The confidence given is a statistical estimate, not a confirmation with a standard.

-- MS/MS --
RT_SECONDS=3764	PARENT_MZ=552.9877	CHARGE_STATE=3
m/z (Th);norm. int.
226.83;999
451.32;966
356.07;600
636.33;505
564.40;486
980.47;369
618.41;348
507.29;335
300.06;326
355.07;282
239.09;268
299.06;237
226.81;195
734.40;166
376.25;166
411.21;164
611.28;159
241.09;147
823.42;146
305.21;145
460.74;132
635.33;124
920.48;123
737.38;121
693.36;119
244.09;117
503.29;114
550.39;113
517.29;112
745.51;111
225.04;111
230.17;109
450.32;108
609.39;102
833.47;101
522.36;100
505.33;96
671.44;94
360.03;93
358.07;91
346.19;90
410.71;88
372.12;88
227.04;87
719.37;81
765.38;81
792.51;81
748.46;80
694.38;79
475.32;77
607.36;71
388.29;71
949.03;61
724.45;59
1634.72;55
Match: [+304.2071]-AMETQDIIK[+304.2071]
Probability correct: 99%
Molecular formula: C60[13C]14H127N13[15N]4O22S; Calculated mass: 1655.9413 Da; Share of listed intensity explained: 31%; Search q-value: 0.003
Explained peaks: 451.32 y1, 564.40 y2, 792.51 y4, 376.25 b1, 507.29 b2, 636.33 b3, 737.38 b4, 980.47 b6, 719.37 b4-H2O, 305.21 cleaved tag

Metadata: Digestion of the proteins employed trypsin. Measurements were performed with Orbitrap Fusion Lumos as the instrument.